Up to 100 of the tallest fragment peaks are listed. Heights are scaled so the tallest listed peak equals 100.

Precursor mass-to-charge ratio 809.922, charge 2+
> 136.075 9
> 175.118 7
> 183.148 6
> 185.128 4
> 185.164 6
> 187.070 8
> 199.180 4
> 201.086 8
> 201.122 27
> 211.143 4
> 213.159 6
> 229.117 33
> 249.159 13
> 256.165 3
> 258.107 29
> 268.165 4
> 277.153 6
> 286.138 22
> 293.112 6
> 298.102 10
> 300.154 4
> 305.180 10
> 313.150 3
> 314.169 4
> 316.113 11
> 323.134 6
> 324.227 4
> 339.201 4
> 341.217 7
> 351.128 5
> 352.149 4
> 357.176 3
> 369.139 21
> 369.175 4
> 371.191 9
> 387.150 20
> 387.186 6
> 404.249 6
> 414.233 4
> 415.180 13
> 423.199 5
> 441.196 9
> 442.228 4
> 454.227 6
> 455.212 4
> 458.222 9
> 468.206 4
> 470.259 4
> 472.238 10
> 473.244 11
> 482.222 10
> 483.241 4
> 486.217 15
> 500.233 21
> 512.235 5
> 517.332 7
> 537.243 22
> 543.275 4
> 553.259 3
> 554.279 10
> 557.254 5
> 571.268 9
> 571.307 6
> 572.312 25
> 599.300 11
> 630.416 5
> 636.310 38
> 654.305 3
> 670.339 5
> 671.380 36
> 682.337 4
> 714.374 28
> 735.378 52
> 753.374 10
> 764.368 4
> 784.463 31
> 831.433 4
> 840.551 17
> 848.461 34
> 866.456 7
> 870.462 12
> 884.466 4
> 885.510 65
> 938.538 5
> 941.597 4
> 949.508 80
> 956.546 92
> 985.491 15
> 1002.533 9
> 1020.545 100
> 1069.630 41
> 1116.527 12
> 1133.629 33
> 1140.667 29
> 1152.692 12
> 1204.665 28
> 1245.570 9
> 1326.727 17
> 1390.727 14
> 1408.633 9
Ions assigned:
* 175.118 = y1 +R
* 423.199 = y3 +TM[Oxidation]
* 537.243 = y4 +N
* 636.310 = y5 +V
* 735.378 = y6 +V
* 848.461 = y7 +L
* 949.508 = y8 +T
* 1020.545 = y9 +A
* 1133.629 = y10 +L
* 1204.665 = y11 +A
* 1390.727 = y13 +GE
* 229.117 = b2 +VE
* 286.138 = b3 +G
* 415.180 = b4 +E
* 486.217 = b5 +A
* 599.300 = b6 +L
* 670.339 = b7 +A
* 884.466 = b9 +TL
* 473.244 = y4-CH4SO
* 572.312 = y5-CH4SO
* 671.380 = y6-CH4SO
* 784.463 = y7-CH4SO
* 831.433 = y7-NH3
* 885.510 = y8-CH4SO
* 956.546 = y9-CH4SO
* 1002.533 = y9-H2O
* 1069.630 = y10-CH4SO
* 1140.667 = y11-CH4SO
* 1326.727 = y13-CH4SO
* 468.206 = b5-H2O
* 753.374 = b8-H2O
* 866.456 = b9-H2O
* 201.122 = a2
* 387.186 = a4
* 458.222 = a5
* 571.307 = a6
* 256.165 = int. ALA
* 258.107 = int. GEA
* 298.102 = int. EGE-H2O
* 314.169 = int. EAL
* 316.113 = int. EGE
* 371.191 = int. GEAL
* 387.150 = int. EGEA
* 414.233 = int. VVNT
ID: VEGEALATLVVNTM[Oxidation]R (prob. 0.99)
PTMs: oxidation on M14
Theoretical neutral mass: 1617.8396 Da
Share of listed intensity explained: 71%
Bond coverage: 12 of 14
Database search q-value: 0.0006
Neutral mass: 1617.829 Da
Peptide ends: one end was not made by the enzyme
Order taken from the database: V1-E2, T13-M14

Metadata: Enzyme: trypsin. Mass spectrometer Orbitrap Fusion Lumos, fragmentation HCD.